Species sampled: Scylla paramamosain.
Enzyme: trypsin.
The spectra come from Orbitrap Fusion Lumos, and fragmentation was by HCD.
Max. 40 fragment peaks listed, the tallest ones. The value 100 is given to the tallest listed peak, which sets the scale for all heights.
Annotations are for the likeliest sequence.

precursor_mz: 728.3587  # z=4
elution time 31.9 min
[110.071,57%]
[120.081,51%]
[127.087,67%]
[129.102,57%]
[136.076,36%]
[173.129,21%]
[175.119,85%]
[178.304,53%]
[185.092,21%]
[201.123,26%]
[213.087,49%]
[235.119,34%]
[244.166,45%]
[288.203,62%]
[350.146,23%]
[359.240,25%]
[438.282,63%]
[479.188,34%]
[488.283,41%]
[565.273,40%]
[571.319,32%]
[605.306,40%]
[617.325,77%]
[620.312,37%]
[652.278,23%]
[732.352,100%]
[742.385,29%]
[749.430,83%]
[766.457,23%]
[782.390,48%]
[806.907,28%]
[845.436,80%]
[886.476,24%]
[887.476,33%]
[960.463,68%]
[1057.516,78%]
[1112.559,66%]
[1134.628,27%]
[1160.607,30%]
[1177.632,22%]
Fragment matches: nothing assigned
Match: unassigned
Neutral mass: 2909.406 Da